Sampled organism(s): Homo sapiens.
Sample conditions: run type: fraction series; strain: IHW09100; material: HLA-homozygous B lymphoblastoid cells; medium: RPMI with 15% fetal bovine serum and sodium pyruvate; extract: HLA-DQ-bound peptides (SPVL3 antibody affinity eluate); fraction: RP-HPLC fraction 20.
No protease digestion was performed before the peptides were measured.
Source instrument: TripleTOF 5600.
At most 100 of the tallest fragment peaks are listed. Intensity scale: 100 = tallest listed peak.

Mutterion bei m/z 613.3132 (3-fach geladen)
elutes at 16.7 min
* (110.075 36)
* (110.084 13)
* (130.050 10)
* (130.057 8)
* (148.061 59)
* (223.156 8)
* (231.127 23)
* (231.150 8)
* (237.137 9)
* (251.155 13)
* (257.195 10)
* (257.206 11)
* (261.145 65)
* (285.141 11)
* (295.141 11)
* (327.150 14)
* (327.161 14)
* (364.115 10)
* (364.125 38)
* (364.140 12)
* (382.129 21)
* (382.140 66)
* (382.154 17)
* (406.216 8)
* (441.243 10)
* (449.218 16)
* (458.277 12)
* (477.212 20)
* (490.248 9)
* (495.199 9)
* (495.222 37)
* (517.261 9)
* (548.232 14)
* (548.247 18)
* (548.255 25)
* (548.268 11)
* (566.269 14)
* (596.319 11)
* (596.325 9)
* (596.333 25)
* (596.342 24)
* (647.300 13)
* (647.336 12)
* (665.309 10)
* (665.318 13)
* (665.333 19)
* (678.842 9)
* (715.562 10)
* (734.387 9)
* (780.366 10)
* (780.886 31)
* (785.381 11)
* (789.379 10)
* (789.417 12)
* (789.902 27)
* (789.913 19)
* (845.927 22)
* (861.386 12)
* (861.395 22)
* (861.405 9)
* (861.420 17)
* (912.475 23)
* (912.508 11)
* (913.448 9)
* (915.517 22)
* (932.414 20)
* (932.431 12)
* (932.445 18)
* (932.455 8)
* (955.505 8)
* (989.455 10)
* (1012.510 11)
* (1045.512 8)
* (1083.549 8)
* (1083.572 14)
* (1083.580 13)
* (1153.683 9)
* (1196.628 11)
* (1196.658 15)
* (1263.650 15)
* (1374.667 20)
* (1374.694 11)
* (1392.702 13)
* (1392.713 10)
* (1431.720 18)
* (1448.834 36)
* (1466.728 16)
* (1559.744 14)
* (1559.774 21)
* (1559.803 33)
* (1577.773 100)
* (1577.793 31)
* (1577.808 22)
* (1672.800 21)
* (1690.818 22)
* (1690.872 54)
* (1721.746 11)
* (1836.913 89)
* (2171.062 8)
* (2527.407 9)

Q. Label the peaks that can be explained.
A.
130.050 → y1-H2O
148.061 → y1
261.145 → y2
364.125 → b3-H2O
382.140 → b3
477.212 → b4-H2O
495.222 → b4
548.247 → b5-H2O
566.269 → b5
647.300 → b6-H2O
665.318 → b6
780.366 → b14-H2O^2
780.886 → b14-NH3^2
789.379 → b14^2
845.927 → b15^2
912.475 → b8-H2O
913.448 → b8-NH3
1045.512 → y9
1263.650 → b11
1374.667 → b12-H2O
1392.702 → b12
1431.720 → b13-H2O
1559.774 → b14-H2O
1577.773 → b14
1672.800 → b15-H2O
1690.872 → b15

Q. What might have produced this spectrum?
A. EDHLAVKHFSVEGQLE - confident, 99%

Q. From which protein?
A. Heat shock protein HSP 90-alpha A2 (HSP90AA2P, Q14568), residues 320 to 335 (other genes whose proteins hold it: 4).

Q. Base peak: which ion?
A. The signal at m/z 1577.773 is annotated b14: the first 14 residues (EDHLAVKHFSVEGQ), charge 1+.